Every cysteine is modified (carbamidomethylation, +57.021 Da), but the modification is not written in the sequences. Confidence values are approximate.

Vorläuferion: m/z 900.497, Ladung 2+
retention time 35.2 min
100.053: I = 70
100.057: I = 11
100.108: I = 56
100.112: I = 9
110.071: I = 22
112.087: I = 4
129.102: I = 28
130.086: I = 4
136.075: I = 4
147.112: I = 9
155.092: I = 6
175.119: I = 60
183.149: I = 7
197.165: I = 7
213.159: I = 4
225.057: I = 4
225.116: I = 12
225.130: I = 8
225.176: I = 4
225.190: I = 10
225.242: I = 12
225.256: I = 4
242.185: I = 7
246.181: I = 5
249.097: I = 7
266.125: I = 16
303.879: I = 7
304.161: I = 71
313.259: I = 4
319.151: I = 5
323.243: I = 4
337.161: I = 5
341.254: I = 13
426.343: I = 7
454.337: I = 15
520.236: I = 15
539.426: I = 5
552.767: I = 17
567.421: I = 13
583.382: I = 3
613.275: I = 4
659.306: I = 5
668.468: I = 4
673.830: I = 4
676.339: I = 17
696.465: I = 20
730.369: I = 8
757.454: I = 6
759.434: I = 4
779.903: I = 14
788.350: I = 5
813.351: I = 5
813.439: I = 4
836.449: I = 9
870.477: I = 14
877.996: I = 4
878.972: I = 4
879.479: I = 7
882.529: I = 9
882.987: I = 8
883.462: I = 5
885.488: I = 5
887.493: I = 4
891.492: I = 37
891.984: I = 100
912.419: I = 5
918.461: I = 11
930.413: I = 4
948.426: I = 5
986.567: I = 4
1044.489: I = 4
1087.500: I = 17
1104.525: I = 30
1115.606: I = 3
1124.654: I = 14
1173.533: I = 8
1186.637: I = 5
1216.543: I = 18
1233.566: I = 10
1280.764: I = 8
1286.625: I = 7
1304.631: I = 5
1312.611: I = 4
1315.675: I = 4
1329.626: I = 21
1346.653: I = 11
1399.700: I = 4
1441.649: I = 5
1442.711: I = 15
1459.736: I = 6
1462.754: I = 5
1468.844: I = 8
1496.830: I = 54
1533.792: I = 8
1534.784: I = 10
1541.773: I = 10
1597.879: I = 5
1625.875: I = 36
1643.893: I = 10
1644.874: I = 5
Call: KLVILEGELERSEER
Estimated probability: 0.99
Competing matches: n/a
Modifications: none
Chemical formula: C77H134N22O27
Share of listed intensity explained: 59%
Bond coverage: 11 of 14
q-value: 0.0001
Source protein: Tropomyosin beta chain (TPM2, P07951)
Protein positions: 168-182
Observed mass: 1798.979 Da
Order not shown by the fragments: G7-E8, L9-E10, S12-E13
Identified fragments:
891.984: prec-NH3 2+
304.161: y(2)
175.119: y(1)
1496.830: b(13)
891.492: prec-H2O 2+
1625.875: b(14)
1104.525: y(9)
1329.626: y(11)-NH3
696.465: b(6)
1216.543: y(10)-NH3
552.767: y(9) 2+
676.339: y(5)
1087.500: y(9)-NH3
1442.711: y(12)-NH3
454.337: b(4)
520.236: y(4)
1124.654: b(10)
779.903: y(13) 2+
341.254: b(3)
567.421: b(5)
918.461: y(7)
1346.653: y(11)
1541.773: y(13)-NH3
1233.566: y(10)
882.529: b(8)
836.449: y(14) 2+
1280.764: b(11)
1468.844: a(13)
730.369: y(12) 2+
242.185: b(2)
426.343: a(4)
1459.736: y(12)
1597.879: a(14)
539.426: a(5)
659.306: y(5)-NH3
788.350: y(6)-NH3
213.159: internal-LV
313.259: a(3)
813.439: b(14) 2+
673.830: y(11) 2+
112.087: R-NH3 immonium
668.468: a(6)
323.243: b(3)-H2O

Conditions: This one is from Homo sapiens. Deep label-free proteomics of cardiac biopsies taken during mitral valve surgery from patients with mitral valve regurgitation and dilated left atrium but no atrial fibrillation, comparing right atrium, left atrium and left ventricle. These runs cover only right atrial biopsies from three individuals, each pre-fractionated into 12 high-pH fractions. Conditions of this sample: material: right atrium biopsy; clinical group: mitral valve regurgitation; fraction: 3. Protein cleavage by trypsin. Mass spectrometer: Q Exactive. Fragmentation method: HCD.